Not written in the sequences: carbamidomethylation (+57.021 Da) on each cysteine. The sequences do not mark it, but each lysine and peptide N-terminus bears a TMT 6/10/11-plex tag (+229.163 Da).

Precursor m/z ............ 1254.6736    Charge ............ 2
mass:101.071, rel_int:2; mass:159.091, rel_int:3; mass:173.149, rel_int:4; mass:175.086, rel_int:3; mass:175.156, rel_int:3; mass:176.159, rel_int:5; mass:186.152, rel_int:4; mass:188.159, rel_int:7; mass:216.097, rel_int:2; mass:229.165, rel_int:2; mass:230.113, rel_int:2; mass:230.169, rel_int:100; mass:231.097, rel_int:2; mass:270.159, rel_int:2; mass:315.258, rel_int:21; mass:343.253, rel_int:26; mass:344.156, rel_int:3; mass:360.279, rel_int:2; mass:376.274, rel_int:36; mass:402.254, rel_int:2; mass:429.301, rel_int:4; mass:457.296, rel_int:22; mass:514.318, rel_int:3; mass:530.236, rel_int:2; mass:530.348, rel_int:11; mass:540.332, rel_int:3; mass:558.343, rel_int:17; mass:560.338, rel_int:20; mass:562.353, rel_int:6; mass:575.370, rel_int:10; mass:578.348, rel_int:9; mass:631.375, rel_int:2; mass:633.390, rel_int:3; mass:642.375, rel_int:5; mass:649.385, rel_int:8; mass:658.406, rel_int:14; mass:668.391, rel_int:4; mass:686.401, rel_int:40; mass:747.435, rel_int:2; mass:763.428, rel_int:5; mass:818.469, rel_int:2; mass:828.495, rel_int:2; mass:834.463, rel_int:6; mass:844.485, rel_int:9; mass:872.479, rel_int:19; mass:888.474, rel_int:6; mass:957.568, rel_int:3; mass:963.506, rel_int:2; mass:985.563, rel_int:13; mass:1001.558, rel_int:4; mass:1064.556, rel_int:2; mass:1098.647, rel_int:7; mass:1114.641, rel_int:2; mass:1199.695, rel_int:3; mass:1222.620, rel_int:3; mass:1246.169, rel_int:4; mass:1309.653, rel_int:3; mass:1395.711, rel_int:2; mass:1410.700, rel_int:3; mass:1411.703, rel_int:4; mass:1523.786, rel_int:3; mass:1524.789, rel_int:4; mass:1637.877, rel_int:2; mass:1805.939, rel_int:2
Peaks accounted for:
376.274	y1
578.348	y2
649.385	y3
763.428	y4
834.463	y5
963.506	y6
1064.556	y7
1222.620	y9
1309.653	y10
1410.700	y11
1523.786	y12
343.253	b1
457.296	b2
558.343	b3
686.401	b4
872.479	b5
985.563	b6
1098.647	b7
1199.695	b8
560.338	y2-H2O
631.375	y3-H2O
540.332	b3-H2O
668.391	b4-H2O
315.258	a1
429.301	a2
530.348	a3
658.406	a4
844.485	a5
957.568	a6
1246.169	prec-NH3^2+
216.097	internal-NT
230.113	internal-TQ
231.097	internal-TE
344.156	internal-NTQ
530.236	internal-NTQW
101.071	imm(Q)
159.091	imm(W)
230.169	cleaved tag
1411.703	y11 M+1
1524.789	y12 M+1
Rank 1: INTQWLLTSGTTEANAW(ox)K
Confidence: 75%
Precursor neutral mass: 2507.333 Da

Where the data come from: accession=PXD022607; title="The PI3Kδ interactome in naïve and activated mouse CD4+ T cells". Taxon: Mus musculus. Conditions of this sample: material: CD4+ T cell blasts; extract: streptavidin affinity purification; mixed: p110δ-AviTag vs control pull-down, unstimulated vs TCR-stimulated. Proteins were subjected to digestion with trypsin. For these measurements the instrument was Q Exactive Plus and fragmentation was done by HCD.